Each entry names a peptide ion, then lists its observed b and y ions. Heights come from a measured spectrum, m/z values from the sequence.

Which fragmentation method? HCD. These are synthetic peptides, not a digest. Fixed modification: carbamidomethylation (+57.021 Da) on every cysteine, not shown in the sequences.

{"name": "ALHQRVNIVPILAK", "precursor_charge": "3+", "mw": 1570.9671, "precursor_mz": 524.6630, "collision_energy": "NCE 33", "productMz": [147.113, 185.128, 218.150, 271.189, 303.677, 322.187, 331.234, 353.211, 410.233, 444.318, 450.246, 466.775, 516.309, 541.371, 561.872, 564.835, 606.347, 621.378, 625.901, 640.439, 677.919, 694.430, 750.972, 753.523, 819.458, 867.566, 932.542, 1031.611, 1241.748], "relInt": [630, 138, 645, 92, 108, 246, 338, 46, 968, 31, 31, 968, 999, 830, 138, 415, 46, 292, 814, 123, 31, 907, 46, 31, 200, 31, 184, 369, 77], "annotation": ["y1", "b2", "y2", "y5^2", "b5^2", "b3", "y3", "b6^2", "b7^2", "y4", "b4", "b8^2", "b9^2", "y5", "y10^2", "b10^2", "b5", "b11^2", "y11^2", "y6", "b12^2", "y12^2", "y13^2", "y7", "b7", "y8", "b8", "b9", "b11"]}

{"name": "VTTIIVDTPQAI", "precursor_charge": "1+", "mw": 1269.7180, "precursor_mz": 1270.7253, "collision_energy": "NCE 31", "productMz": [201.123, 302.171, 331.198, 415.255, 428.250, 528.339, 529.298, 627.408, 742.435, 843.482], "relInt": [40, 140, 70, 559, 999, 460, 210, 60, 60, 130], "annotation": ["b2", "b3", "y3", "b4", "y4", "b5", "y5", "b6", "b7", "b8"]}

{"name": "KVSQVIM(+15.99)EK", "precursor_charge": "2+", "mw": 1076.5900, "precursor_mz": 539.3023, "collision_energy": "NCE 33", "productMz": [147.113, 228.171, 276.155, 315.203, 328.211, 423.191, 443.261, 536.275, 542.330, 635.343, 655.414, 763.402, 802.449, 850.434, 931.492, 949.502], "relInt": [395, 229, 229, 42, 21, 520, 42, 333, 167, 208, 104, 62, 104, 999, 104, 375], "annotation": ["y1", "b2", "y2", "b3", "b6^2", "y3", "b4", "y4", "b5", "y5", "b6", "y6", "b7", "y7", "b8", "y8"]}

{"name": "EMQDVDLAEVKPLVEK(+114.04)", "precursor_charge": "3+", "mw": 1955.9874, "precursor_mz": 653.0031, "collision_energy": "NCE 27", "productMz": [261.090, 261.156, 350.205, 389.149, 390.198, 414.253, 463.787, 489.267, 504.176, 563.827, 602.351, 603.244, 620.369, 677.882, 699.404, 718.271, 727.417, 784.405, 784.930, 827.499, 848.959, 902.392, 914.480, 926.567, 1031.435, 1055.609, 1126.647, 1239.731, 1354.758], "relInt": [200, 999, 40, 80, 559, 70, 50, 210, 70, 320, 40, 50, 210, 749, 789, 70, 340, 30, 619, 509, 420, 40, 40, 390, 50, 470, 420, 60, 80], "annotation": ["b2", "y1", "y5^2", "b3", "y2", "y6^2", "y7^2", "y3", "b4", "y9^2", "y4", "b5", "y10^2", "y11^2", "y5", "b6", "y12^2", "b14^2", "y13^2", "y6", "y14^2", "b8", "y15^2", "y7", "b9", "y8", "y9", "y10", "y11"]}

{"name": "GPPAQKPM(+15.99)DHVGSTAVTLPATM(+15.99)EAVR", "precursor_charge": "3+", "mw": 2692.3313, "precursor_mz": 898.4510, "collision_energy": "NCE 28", "productMz": [155.081, 175.119, 252.134, 323.171, 445.724, 451.230, 538.253, 579.325, 587.787, 616.298, 659.814, 710.338, 722.350, 745.856, 793.387, 795.391, 845.914, 890.440, 902.457, 1003.524, 1058.014, 1075.499, 1104.572, 1122.062, 1174.567, 1203.640, 1221.609, 1270.136, 1274.677, 1375.725, 1519.778], "relInt": [150, 40, 80, 80, 140, 140, 100, 60, 80, 50, 90, 40, 50, 210, 50, 350, 200, 999, 270, 150, 150, 40, 370, 60, 50, 170, 40, 170, 90, 60, 110], "annotation": ["b2", "y1", "b3", "b4", "y8^2", "b5", "b10^2", "b6", "b11^2", "b12^2", "b13^2", "b14^2", "y6", "b15^2", "y7", "b16^2", "b17^2", "y8", "b18^2", "y9", "y20^2", "b10", "y10", "y21^2", "b11", "y11", "y23^2", "y24^2", "y12", "y13", "y15"]}

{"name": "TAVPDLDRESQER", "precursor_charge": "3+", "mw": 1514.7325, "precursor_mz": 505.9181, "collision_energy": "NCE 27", "productMz": [173.092, 272.160, 402.702, 516.757, 574.271, 622.797, 672.331, 707.850], "relInt": [180, 40, 20, 70, 30, 999, 230, 40], "annotation": ["b2", "b3", "y6^2", "y8^2", "y9^2", "y10^2", "y11^2", "y12^2"]}

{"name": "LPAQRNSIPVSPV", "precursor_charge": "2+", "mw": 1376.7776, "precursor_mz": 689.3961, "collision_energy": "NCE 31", "productMz": [211.144, 282.181, 410.240, 548.809, 584.328, 632.854, 680.384, 968.552, 1096.611, 1167.648, 1264.701], "relInt": [280, 170, 180, 40, 20, 999, 100, 579, 240, 480, 60], "annotation": ["b2", "b3", "b4", "y10^2", "y11^2", "y12^2", "b6", "y9", "y10", "y11", "y12"]}

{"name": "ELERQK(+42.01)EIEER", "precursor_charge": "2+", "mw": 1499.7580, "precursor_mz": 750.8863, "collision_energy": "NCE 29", "productMz": [175.119, 243.134, 304.162, 433.204, 528.278, 546.288, 565.302, 629.823, 656.336, 675.331, 686.365, 826.442, 845.436, 955.484, 973.495, 1068.568, 1197.611, 1326.654], "relInt": [509, 130, 999, 60, 170, 340, 599, 50, 50, 160, 679, 50, 160, 440, 220, 180, 929, 360], "annotation": ["y1", "b2", "y2", "y3", "b4", "y4", "y8^2", "y9^2", "b5", "y5", "y10^2", "b6", "y6", "b7", "y7", "b8", "b9", "b10"]}